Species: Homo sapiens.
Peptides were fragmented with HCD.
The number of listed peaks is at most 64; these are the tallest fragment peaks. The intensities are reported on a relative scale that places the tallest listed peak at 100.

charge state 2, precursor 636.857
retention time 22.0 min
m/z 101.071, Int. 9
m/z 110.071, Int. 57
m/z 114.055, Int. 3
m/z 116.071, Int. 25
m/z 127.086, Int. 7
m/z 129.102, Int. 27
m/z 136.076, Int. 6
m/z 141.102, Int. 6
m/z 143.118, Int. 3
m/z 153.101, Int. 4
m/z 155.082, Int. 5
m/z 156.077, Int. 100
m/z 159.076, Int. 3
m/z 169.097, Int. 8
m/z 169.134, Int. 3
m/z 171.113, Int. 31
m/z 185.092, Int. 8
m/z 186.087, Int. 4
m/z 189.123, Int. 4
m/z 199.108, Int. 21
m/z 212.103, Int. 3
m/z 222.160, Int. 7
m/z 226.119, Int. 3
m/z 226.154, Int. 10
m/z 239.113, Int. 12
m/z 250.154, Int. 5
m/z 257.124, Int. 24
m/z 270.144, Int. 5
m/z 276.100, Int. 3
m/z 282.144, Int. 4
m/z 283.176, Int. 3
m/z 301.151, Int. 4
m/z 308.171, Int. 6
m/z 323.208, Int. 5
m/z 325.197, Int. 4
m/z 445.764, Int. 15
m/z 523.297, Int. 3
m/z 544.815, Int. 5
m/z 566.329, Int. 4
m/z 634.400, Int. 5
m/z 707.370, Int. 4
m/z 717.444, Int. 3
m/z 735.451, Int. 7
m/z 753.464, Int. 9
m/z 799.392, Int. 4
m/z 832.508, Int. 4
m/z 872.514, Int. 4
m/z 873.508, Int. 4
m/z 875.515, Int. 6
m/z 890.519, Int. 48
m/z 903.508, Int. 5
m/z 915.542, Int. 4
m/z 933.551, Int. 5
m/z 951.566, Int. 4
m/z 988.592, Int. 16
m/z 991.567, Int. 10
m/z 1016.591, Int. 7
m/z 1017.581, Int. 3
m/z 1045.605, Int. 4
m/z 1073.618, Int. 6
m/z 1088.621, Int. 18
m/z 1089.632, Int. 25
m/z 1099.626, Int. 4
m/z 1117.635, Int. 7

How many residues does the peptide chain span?
Residue count: 12.

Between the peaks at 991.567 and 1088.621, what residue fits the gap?
A residue mass of 97.053, that of proline (P), matches the observed gap of 97.054.

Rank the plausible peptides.
[+42.0106]-AAPTPARPVLTH (0.99)

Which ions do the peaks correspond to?
156.077  y(1)
257.124  y(2)
566.329  y(5)
890.519  y(8)
445.764  y(8)++
991.567  y(9)
1088.621  y(10)
544.815  y(10)++
114.055  b(1)
185.092  b(2)
282.144  b(3)
903.508  b(9)
1016.591  b(10)
1117.635  b(11)
239.113  y(2)-H2O
872.514  y(8)-H2O
1099.626  b(11)-H2O
988.592  a(10)
141.102  internal-AP-CO
169.097  internal-AP
171.113  internal-PT-CO
199.108  internal-PT
270.144  internal-APT
325.197  internal-PAR
523.297  internal-PTPAR
634.400  internal-PARPVL
110.071  imm(H)

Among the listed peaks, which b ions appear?
b1, b2, b3, b9, b10 and b11.